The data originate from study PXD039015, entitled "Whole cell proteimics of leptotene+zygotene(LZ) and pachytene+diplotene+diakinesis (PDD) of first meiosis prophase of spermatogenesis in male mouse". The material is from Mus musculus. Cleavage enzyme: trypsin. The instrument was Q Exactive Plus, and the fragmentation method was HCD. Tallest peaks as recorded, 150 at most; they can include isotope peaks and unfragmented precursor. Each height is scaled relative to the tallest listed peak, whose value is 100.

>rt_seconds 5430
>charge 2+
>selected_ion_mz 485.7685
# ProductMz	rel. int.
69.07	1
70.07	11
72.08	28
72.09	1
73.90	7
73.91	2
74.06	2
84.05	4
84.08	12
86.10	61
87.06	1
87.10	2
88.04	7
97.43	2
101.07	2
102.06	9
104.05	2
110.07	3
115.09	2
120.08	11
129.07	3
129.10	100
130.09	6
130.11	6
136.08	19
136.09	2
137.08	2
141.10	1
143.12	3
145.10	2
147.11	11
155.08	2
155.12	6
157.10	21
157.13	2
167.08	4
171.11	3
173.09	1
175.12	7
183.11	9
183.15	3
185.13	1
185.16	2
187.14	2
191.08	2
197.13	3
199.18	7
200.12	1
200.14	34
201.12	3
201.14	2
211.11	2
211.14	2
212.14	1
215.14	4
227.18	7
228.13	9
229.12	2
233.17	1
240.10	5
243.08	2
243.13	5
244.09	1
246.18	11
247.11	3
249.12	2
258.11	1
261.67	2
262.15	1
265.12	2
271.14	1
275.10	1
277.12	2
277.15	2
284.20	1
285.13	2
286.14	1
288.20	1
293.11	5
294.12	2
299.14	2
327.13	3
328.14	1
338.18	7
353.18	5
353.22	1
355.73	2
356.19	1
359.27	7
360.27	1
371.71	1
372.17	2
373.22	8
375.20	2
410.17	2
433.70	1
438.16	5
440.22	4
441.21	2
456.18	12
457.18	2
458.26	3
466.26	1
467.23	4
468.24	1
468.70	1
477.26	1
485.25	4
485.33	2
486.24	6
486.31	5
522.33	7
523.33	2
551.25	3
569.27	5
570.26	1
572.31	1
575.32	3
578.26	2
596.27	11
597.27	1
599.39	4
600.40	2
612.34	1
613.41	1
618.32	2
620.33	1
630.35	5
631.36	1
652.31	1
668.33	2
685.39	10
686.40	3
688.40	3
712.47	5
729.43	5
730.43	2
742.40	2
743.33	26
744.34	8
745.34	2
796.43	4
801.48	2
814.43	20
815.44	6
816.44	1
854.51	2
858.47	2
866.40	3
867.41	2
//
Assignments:
147.11 → y1 +K
246.18 → y2 +V
359.27 → y3 +L
522.33 → y4 +Y
261.67 → y4++
685.39 → y5 +Y
814.43 → y6 +E
157.10 → b2 +GV
130.09 → y1-NH3
796.43 → y6-H2O
129.10 → a2
201.12 → internal VE-CO
211.11 → internal VE-H2O
229.12 → internal VE
265.12 → internal EY-CO
275.10 → internal EY-H2O
277.15 → internal YL
293.11 → internal EY
299.14 → internal YY-CO
327.13 → internal YY
438.16 → internal EYY-H2O
440.22 → internal YYL
456.18 → internal EYY
569.27 → internal EYYL
72.08 → immonium V
84.05 → immonium E-H2O
84.08 → immonium K-NH3
86.10 → immonium L/I
102.06 → immonium E
136.08 → immonium Y
87.10 → immonium L/I isotope
130.11 → a2 isotope
137.08 → immonium Y isotope
294.12 → internal EY isotope
360.27 → y3 isotope
457.18 → internal EYY isotope
686.40 → y5 isotope
815.44 → y6 isotope
816.44 → y6 2nd isotope
Sequences that fit:
* GVEYYLVK (0.99)
Theoretical neutral mass: 969.5171 Da
Mass error: +5.5 ppm
Explained intensity: 51%
Backbone bonds with an ion: 6 of 7
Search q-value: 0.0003
Observed mass: 969.522 Da